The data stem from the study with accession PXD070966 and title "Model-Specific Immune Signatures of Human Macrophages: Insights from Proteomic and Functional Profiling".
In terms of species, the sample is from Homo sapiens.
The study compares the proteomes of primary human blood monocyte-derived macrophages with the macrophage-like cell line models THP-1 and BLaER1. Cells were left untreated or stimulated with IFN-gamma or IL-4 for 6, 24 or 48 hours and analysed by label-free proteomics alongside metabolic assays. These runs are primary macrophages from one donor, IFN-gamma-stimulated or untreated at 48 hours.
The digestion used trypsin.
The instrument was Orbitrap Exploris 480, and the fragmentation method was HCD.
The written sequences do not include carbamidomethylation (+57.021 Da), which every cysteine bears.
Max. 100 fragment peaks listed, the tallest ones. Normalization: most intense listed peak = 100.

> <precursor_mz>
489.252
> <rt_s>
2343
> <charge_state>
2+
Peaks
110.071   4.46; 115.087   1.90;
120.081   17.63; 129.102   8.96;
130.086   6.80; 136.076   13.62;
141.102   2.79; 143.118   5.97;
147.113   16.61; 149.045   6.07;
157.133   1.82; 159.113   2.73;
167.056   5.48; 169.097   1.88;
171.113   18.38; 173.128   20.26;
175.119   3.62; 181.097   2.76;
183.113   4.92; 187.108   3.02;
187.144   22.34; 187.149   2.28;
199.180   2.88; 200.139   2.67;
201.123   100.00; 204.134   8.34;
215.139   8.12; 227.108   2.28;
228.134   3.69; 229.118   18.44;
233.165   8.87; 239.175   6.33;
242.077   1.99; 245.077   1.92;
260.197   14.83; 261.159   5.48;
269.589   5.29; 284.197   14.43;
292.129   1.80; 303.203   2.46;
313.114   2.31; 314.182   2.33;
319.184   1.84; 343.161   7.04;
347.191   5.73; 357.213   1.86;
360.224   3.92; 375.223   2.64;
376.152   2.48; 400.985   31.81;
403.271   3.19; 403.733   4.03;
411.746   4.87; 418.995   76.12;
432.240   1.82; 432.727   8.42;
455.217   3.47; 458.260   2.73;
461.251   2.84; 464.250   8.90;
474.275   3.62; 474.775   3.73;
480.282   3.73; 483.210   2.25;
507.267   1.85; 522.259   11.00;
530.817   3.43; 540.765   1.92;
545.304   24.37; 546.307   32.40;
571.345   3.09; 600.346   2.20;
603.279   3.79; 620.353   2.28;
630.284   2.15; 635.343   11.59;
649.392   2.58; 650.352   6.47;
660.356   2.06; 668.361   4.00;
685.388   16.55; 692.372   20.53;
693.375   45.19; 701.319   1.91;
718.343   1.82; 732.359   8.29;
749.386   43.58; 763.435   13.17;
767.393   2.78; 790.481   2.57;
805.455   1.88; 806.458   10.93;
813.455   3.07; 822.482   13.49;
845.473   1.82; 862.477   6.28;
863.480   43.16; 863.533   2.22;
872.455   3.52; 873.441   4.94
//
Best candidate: DLNLM[Oxidation]DIK
Estimated probability: 80%
Also possible: DLNIM[Oxidation]DIK, probability 20%
These differ only by I and L, which have the same mass.
Peak labels for the first candidate: y1-H2O (129.102), y1-NH3 (130.086), y1 (147.113), a2 (201.123), b2 (229.118), y2 (260.197), b3 (343.161), y3-H2O (357.213), y3 (375.223), internal LM[Oxidation]D (376.152), y4-CH4SO (458.260), y4 (522.259), y5-CH4SO (571.345), b5 (603.279), y5 (635.343), y6-CH4SO (685.388), y6-NH3 (732.359), y6 (749.386), b7-CH4SO (767.393), y7 (862.477)